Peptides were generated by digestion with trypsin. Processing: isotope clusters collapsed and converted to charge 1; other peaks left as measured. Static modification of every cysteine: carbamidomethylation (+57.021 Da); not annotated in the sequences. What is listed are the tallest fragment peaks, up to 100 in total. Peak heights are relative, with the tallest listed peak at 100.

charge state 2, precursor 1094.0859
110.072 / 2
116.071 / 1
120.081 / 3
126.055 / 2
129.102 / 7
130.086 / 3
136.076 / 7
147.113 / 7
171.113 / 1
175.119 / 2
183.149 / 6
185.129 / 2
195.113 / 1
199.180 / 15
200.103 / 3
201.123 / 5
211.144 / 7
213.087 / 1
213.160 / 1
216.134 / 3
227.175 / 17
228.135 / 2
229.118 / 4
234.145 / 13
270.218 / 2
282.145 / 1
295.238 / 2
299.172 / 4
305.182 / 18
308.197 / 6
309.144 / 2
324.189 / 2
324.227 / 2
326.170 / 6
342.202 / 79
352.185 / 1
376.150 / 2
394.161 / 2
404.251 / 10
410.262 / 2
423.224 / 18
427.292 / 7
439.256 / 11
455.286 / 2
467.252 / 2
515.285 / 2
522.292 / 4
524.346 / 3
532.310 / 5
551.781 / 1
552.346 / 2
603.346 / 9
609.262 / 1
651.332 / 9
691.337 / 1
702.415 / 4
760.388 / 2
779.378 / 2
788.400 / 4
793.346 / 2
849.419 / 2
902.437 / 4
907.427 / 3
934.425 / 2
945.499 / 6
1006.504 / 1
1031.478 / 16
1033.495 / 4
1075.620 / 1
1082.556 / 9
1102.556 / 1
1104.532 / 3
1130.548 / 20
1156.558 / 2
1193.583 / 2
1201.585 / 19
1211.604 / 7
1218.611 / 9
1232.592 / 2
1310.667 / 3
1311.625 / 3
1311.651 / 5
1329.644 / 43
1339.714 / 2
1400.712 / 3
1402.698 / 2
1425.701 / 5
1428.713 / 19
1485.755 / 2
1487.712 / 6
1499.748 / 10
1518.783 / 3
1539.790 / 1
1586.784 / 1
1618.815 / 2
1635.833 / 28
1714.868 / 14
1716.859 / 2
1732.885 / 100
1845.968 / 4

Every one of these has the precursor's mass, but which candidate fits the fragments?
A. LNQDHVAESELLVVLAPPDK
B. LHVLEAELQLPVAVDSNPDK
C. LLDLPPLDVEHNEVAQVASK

Answer: C

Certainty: 99%
Annotation: 110.072 Imm-H, 129.102 y1-H2O, 130.086 y1-NH3, 147.113 y1, 171.113 internal-VA, 183.149 internal-LP-CO, 195.113 internal-PP, 199.180 a2, 200.103 internal-AQ, 201.123 internal-LD-CO, 211.144 internal-LP, 216.134 y2-H2O, 227.175 b2, 228.135 internal-QV, 229.118 internal-LD, 234.145 y2, 299.172 internal-VAQ, 305.182 y3, 308.197 internal-LPP, 324.189 b3-H2O, 326.170 internal-DLP, 342.202 b3, 404.251 y4, 423.224 internal-DLPP, 427.292 a4, 439.256 internal-LDLP, 455.286 b4, 515.285 y5-NH3, 522.292 internal-PPLDV, 532.310 y5, 603.346 y6, 651.332 internal-PPLDVE, 691.337 internal-PLDVEH, 702.415 y7, 945.499 y9, 1082.556 y10, 1193.583 y11-H2O, 1211.604 y11, 1310.667 y12, 1425.701 y13, 1485.755 b13, 1618.815 y15-NH3, 1635.833 y15, 1714.868 y16-H2O, 1732.885 y16, 1845.968 y17